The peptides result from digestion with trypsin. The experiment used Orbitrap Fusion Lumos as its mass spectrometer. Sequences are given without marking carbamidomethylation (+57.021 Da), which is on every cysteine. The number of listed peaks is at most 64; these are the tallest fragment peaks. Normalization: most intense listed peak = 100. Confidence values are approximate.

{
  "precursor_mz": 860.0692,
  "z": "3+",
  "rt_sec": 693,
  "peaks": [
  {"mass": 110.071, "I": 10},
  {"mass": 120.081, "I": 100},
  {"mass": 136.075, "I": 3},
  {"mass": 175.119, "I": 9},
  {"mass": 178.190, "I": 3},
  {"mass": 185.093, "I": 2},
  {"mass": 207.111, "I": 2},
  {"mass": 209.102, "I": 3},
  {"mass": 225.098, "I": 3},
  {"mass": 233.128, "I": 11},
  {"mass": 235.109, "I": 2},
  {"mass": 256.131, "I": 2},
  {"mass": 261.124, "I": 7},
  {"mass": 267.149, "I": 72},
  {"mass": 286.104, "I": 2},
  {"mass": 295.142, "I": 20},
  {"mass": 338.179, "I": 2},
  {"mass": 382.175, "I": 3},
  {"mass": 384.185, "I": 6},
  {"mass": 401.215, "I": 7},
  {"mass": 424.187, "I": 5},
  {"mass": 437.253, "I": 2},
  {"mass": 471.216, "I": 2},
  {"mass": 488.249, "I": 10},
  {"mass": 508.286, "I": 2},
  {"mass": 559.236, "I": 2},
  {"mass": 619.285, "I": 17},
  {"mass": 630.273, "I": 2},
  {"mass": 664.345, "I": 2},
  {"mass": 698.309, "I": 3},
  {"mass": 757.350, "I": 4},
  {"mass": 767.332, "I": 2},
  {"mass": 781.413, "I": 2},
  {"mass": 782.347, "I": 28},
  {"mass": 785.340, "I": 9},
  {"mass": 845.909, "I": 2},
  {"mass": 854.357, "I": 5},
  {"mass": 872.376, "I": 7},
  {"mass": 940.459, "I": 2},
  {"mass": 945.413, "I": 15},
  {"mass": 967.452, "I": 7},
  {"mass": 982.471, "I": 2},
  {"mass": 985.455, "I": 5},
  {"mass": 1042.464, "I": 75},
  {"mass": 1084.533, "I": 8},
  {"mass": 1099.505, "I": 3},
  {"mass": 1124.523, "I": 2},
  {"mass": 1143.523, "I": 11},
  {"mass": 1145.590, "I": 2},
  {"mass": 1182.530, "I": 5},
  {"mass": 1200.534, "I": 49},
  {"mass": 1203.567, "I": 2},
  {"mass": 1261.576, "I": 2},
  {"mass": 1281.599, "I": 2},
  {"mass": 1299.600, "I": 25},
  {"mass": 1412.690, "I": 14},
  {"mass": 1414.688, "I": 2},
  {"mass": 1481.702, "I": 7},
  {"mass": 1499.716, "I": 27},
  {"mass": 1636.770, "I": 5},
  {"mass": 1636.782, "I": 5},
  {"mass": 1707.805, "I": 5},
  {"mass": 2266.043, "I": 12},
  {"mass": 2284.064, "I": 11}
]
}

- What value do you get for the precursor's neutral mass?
  2577.186 Da, the result of (m/z minus 1.00728) times 3.

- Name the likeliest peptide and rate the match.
  FFSSETTAAHSLVGTPYYMSPER
Confidence: high, 99%

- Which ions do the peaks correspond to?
  110.071 -> immonium H; 120.081 -> immonium F; 136.075 -> immonium Y; 175.119 -> y1; 185.093 -> int SP; 207.111 -> int FS-CO; 209.102 -> int AH; 225.098 -> int HS; 233.128 -> int PY-CO; 235.109 -> int FS; 256.131 -> int GTP; 261.124 -> int PY; 267.149 -> a2; 295.142 -> b2; 382.175 -> b3; 384.185 -> y3-NH3; 401.215 -> y3; 424.187 -> int PYY; 437.253 -> int HSLV; 471.216 -> y4-NH3; 488.249 -> y4; 619.285 -> y5; 782.347 -> y6; 845.909 -> y15-NH3^2; 940.459 -> y17^2; 945.413 -> y7; 982.471 -> y18-NH3^2; 1042.464 -> y8; 1143.523 -> y9; 1182.530 -> y10-H2O; 1200.534 -> y10; 1261.576 -> b12-H2O; 1281.599 -> y11-H2O; 1299.600 -> y11; 1412.690 -> y12; 1481.702 -> y13-H2O; 1499.716 -> y13; 1636.782 -> y14; 1707.805 -> y15; 2266.043 -> y21-H2O; 2284.064 -> y21

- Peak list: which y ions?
  y1, y3, y4, y5, y6, y7, y8, y9, y10, y11, y12, y13, y14, y15, y17 and y21.